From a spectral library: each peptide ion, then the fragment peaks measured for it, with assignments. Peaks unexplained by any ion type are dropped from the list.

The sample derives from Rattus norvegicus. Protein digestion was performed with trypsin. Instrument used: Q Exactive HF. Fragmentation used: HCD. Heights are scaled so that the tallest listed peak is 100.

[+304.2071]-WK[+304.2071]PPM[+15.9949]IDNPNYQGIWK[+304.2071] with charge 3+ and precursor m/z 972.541
productMz:136.076 | intensity:18 | label:imm. Y / productMz:159.092 | intensity:8 | label:imm. W / productMz:212.103 | intensity:23 | label:internal NP / productMz:305.214 | intensity:71 | label:cleaved tag / productMz:451.320 | intensity:100 | label:y1 / productMz:462.301 | intensity:32 | label:b2^2+ / productMz:463.298 | intensity:19 | label:a1 / productMz:491.294 | intensity:40 | label:b1 / productMz:510.828 | intensity:8 | label:b3^2+ / productMz:632.870 | intensity:12 | label:b5^2+ /
productMz:637.400 | intensity:79 | label:y2 / productMz:684.301 | intensity:7 | label:internal PPM[+15.9949]IDN / productMz:746.929 | intensity:8 | label:b7^2+ / productMz:750.482 | intensity:10 | label:y3 / productMz:803.950 | intensity:22 | label:b8^2+ / productMz:807.505 | intensity:42 | label:y4 / productMz:895.602 | intensity:7 | label:a2 / productMz:918.537 | intensity:10 | label:y5-NH3 / productMz:923.597 | intensity:58 | label:b2 / productMz:935.563 | intensity:7 | label:y5 /
productMz:1098.624 | intensity:7 | label:y6 / productMz:1309.723 | intensity:10 | label:y8
Estimated probability: 99%

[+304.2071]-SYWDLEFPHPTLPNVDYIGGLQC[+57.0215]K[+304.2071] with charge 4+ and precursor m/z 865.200
productMz:120.081 | intensity:25 | label:imm. F / productMz:136.076 | intensity:100 | label:imm. Y / productMz:143.118 | intensity:11 | label:internal IG-CO / productMz:159.092 | intensity:10 | label:imm. W / productMz:171.113 | intensity:11 | label:internal IG / productMz:207.124 | intensity:16 | label:internal PH-CO / productMz:212.103 | intensity:20 | label:internal PN / productMz:228.134 | intensity:16 | label:internal IGG / productMz:235.119 | intensity:22 | label:internal PH / productMz:242.150 | intensity:8 | label:internal LQ /
productMz:305.214 | intensity:20 | label:cleaved tag / productMz:306.179 | intensity:5 | label:y2^2+ / productMz:311.171 | intensity:10 | label:internal PNV / productMz:392.246 | intensity:15 | label:b1 / productMz:426.198 | intensity:36 | label:internal PNVD / productMz:451.320 | intensity:81 | label:y1 / productMz:555.310 | intensity:17 | label:b2 / productMz:611.350 | intensity:85 | label:y2 / productMz:721.400 | intensity:6 | label:y3-H2O / productMz:722.382 | intensity:23 | label:y3-NH3 /
productMz:739.410 | intensity:27 | label:y3 / productMz:740.365 | intensity:15 | label:b9^2+ / productMz:741.393 | intensity:5 | label:b3 / productMz:830.410 | intensity:13 | label:b11-H2O^2+ / productMz:830.911 | intensity:15 | label:b11-H2O^2+ iso1 / productMz:839.415 | intensity:11 | label:b11^2+ / productMz:839.917 | intensity:13 | label:b11^2+ iso1 / productMz:856.416 | intensity:53 | label:b4 / productMz:882.462 | intensity:11 | label:y13-NH3^2+ / productMz:886.952 | intensity:11 | label:b12-H2O^2+ /
productMz:887.453 | intensity:14 | label:b12-H2O^2+ iso1 / productMz:895.957 | intensity:16 | label:b12^2+ / productMz:896.458 | intensity:21 | label:b12^2+ iso1 / productMz:909.515 | intensity:5 | label:y5 / productMz:966.536 | intensity:21 | label:y6 / productMz:969.500 | intensity:12 | label:b5 / productMz:1001.504 | intensity:9 | label:b14^2+ / productMz:1002.006 | intensity:17 | label:b14^2+ iso1 / productMz:1098.543 | intensity:32 | label:b6 / productMz:1108.553 | intensity:17 | label:b16^2+ /
productMz:1109.054 | intensity:34 | label:b16^2+ iso1 / productMz:1245.610 | intensity:25 | label:b7 / productMz:1479.721 | intensity:7 | label:b9 / productMz:1480.726 | intensity:8 | label:b9 iso1
Estimated probability: 99%